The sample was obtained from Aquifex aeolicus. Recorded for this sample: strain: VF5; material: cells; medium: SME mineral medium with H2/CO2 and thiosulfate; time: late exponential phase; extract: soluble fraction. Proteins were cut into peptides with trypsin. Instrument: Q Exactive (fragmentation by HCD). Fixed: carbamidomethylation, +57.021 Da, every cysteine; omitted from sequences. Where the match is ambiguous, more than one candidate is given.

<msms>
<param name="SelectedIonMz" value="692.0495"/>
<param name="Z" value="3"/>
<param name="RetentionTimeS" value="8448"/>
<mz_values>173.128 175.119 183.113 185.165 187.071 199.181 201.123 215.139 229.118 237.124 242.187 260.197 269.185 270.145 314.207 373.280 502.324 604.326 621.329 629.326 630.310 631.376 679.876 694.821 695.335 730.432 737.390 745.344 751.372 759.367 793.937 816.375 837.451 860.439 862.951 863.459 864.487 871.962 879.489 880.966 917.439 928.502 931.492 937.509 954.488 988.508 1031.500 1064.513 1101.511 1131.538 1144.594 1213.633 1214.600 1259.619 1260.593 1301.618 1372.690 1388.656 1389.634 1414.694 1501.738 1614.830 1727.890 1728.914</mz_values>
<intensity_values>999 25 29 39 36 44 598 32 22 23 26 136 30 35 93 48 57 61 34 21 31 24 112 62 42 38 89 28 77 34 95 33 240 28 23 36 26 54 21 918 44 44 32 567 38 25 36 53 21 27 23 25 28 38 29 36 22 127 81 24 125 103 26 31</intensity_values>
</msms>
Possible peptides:
* SLISSLDLTREEVEEILK - 99%
PTMs: none | Chemical formula: C90H156N22O33 | Monoisotopic mass: 2073.1205 Da | Bonds covered: 10 of 17 | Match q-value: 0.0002 | Protein match: Aspartate carbamoyltransferase catalytic subunit (pyrB, O66726) | Organism: Aquifex aeolicus | Measured neutral mass: 2073.127 Da
Identified fragments: y2+ (260.197), y3+ (373.280), y4+ (502.324), y6+ (730.432), y11++ (679.876), y12++ (737.390), y13++ (793.937), y14++ (837.451), y15++ (880.966), y16++ (937.509), b2+ (201.123), b3+ (314.207), y2-H2O+ (242.187), y15-H2O++ (871.962), y16-H2O++ (928.502), b2-H2O+ (183.113), a2+ (173.128), int LT (215.139), int LD (229.118)